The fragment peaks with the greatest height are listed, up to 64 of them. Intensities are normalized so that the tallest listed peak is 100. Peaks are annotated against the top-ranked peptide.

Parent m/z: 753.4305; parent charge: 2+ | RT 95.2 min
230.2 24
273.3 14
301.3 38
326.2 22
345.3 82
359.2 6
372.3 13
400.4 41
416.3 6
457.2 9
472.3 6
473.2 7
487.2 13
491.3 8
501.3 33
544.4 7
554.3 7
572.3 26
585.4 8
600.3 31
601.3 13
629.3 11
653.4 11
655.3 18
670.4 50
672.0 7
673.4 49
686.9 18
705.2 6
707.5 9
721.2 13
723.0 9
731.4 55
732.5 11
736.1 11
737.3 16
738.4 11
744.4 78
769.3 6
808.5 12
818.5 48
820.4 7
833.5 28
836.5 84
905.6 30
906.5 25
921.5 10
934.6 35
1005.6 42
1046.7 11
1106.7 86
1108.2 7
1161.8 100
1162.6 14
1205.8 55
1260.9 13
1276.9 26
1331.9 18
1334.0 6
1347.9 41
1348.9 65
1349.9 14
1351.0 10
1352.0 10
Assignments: a(1) at 273.3 | b(1) at 301.3 | y(3) at 345.3 | a(2) at 372.3 | b(2) at 400.4 | b(3) at 501.3 | a(4) at 544.4 | b(4) at 572.3 | y(6)-17 at 653.4 | b(5)-18 at 655.3 | y(6) at 670.4 | b(5) at 673.4 | precursor-18(2+) at 744.4 | a(6) at 808.5 | b(6)-18 at 818.5 | y(7) at 833.5 | b(6) at 836.5 | a(7) at 905.6 | y(8) at 934.6 | y(9) at 1005.6 | b(8) at 1046.7 | y(10) at 1106.7 | b(9) at 1161.8 | b(9) isotope at 1162.6 | y(11) at 1205.8 | b(11) at 1331.9
Top candidate: (tmt)-AVTATYPLDVAR, firm
Formula: C65[13C]4H113N16[15N]O20
Theoretical neutral mass: 1504.8452 Da
Precursor mass error: +0.8 ppm
Bond coverage: 9 of 11
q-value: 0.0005
Organism: Paratrimastix pyriformis
Observed mass: 1504.846 Da
Residues the ladder does not order: P7-L8, V10-A11

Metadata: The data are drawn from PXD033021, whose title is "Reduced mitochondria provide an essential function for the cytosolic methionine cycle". The sample was obtained from Paratrimastix pyriformis. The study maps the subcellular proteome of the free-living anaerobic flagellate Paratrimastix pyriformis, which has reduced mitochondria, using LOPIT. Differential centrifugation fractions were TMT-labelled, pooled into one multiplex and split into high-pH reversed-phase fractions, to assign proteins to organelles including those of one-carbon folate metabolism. The sample: material: cells; tmt channels: differential centrifugation subcellular fractions (LOPIT). Enzyme used for proteolysis: trypsin. Fragmentation: CID; instrument: Orbitrap Fusion. Fragment tolerance: 0.5 m/z.